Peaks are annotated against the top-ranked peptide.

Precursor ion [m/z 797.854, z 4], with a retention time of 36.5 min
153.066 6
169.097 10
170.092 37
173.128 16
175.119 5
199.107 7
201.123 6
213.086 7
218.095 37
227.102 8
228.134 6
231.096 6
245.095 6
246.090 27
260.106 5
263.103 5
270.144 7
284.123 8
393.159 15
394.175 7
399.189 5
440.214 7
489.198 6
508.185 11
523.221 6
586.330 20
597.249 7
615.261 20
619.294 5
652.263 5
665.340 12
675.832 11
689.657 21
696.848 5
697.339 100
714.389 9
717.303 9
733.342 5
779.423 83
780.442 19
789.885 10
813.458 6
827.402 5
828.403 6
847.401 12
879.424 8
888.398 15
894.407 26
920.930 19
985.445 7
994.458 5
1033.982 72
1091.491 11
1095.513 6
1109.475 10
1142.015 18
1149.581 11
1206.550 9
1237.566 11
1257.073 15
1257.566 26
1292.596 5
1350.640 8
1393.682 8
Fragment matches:
- y(3), 394.18
- y(4), 523.22
- y(5), 652.26
- y(7), 879.42
- y(7)^2+, 440.21
- y(8), 994.46
- y(9), 1109.48
- y(10), 1237.57
- y(10)^2+, 619.29
- y(11), 1350.64
- y(11)^2+, 675.83
- y(12)^2+, 733.34
- y(13)^2+, 789.89
- y(14)^2+, 847.40
- y(15)^2+, 920.93
- y(16)^2+, 985.45
- y(17)^2+, 1033.98
- y(17)^3+, 689.66
- y(18)^2+, 1091.49
- y(19)^2+, 1142.02
- y(20)^2+, 1206.55
- y(21)^2+, 1257.07
- y(22)^2+, 1292.60
- y(23)^3+, 894.41
- b(2), 246.09
- b(3), 393.16
- b(4), 508.19
- a(2), 218.10
- internal PA, 169.10
- internal PE-28, 199.11
- internal DP, 213.09
- internal PE, 227.10
- internal TE, 231.10
- internal FD, 263.10
- internal PAT, 270.14
- internal DPA, 284.12
- internal PATE, 399.19
- internal DPEF, 489.20
- internal PATETD, 615.26
- internal PEFDLD, 717.30
- y(21)^2+ M+1, 1257.57
Proposed peptide: NMFDPATETDPEFDLDIKDDVKEEC(+57.02)SK
Confidence: high, 99%
Modified residues: carbamidomethylation on C25 | Chemical formula: C135H206N32O53S2 | Theoretical neutral mass: 3187.3849 Da | Matched intensity: 57% | Cleavages seen: 22 of 26

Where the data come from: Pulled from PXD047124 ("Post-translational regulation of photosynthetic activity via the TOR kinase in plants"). The biological material was derived from Nicotiana benthamiana. Recorded for this sample: material: leaf; treatment: AZD-8055 (TOR inhibitor); dose: 10 µM. Digestion of the proteins employed trypsin. Instrument = Q Exactive; fragmentation = HCD.